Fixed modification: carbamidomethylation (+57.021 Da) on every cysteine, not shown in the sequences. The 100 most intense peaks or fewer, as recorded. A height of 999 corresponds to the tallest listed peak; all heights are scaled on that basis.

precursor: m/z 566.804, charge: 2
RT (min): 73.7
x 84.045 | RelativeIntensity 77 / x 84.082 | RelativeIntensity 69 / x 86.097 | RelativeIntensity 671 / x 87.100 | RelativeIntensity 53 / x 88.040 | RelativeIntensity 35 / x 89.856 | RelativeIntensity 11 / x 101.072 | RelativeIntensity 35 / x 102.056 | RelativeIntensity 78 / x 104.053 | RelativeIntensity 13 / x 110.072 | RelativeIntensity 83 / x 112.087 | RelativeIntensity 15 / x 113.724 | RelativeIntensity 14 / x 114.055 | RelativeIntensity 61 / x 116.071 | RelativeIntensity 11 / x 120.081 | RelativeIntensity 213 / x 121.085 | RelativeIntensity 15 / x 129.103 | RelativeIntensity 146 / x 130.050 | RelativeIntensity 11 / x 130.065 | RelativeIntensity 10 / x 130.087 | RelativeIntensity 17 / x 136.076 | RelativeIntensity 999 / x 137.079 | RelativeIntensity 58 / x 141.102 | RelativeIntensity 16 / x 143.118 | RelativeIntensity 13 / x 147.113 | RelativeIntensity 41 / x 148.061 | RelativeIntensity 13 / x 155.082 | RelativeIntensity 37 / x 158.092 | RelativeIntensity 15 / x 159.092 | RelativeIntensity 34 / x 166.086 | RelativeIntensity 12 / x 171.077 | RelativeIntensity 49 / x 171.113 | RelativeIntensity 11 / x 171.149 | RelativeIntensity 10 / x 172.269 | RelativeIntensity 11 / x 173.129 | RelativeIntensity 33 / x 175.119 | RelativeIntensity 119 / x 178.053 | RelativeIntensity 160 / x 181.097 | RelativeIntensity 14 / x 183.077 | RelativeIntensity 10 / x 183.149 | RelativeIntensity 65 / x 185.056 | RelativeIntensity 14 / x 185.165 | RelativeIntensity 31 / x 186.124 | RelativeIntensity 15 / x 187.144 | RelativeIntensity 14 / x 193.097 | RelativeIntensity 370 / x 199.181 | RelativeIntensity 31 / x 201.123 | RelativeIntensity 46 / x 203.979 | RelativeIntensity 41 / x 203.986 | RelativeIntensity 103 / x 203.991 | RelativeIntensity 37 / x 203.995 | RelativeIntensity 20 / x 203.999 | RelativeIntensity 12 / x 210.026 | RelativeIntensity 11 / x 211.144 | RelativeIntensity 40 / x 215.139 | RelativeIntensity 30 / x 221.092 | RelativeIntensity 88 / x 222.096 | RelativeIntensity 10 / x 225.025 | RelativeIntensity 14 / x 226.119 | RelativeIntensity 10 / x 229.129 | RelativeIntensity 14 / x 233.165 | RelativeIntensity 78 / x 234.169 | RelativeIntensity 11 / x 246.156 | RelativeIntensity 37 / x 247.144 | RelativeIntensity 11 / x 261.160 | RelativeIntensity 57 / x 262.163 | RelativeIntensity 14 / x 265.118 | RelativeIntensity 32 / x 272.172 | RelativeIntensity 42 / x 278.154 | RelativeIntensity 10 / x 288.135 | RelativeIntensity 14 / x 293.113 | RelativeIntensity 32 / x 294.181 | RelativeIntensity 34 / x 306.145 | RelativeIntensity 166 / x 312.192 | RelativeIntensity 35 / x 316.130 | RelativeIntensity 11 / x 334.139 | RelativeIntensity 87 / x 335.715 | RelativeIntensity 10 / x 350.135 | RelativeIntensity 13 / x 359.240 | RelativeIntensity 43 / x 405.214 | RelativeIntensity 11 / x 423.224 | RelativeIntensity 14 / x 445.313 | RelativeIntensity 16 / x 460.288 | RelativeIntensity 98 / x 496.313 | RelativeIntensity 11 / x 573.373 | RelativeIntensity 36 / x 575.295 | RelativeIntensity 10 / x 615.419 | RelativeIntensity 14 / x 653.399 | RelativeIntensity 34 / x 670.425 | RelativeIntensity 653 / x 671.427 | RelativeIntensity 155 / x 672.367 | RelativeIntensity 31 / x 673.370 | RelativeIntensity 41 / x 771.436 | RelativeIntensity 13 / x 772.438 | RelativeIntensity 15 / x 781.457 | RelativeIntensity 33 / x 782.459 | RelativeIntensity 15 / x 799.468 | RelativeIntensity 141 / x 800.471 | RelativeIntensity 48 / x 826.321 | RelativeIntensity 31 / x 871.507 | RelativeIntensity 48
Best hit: [Acetyl]-AGYEPLTLAR
ID confidence: confident, 99%
Molecular formula: C51H81N13O16; Calculated monoisotopic mass: 1131.5924 Da; Explained intensity: 70%; Order not shown by the fragments: none
Ions assigned: 136.076 Imm-Y | 86.097 Imm-L/I | 670.425 y6 | 193.097 internal GY-CO | 306.145 a3 | 671.427 y6+i | 799.468 y7 | 175.119 y1 | 460.288 y4 | 221.092 internal GY | 334.139 b3 | 102.056 Imm-E | 84.045 Imm-E-H2O | 183.149 internal PL-CO | 114.055 b1 | 137.079 Imm-Y+i | 87.100 Imm-L/I+i | 171.077 b2 | 800.471 y7+i | 359.240 y3 | 211.144 internal PL | 246.156 y2 | 573.373 y5 | 312.192 internal PLT | 294.181 internal PLT-H2O | 653.399 y6-NH3 | 781.457 y7-H2O | 265.118 internal YE-CO | 293.113 internal YE | 215.139 internal LT | 158.092 y1-NH3 | 782.459 y7-H2O+i | 112.087 Imm-R-NH3 | 187.144 internal LT-CO | 229.129 y2-NH3 | 350.135 internal GYE | 496.313 internal PLTLA | 316.130 b3-H2O | 335.715 y6(2+) | 222.096 internal GY+i

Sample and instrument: The peptides result from digestion with trypsin. MS instrument: Q Exactive.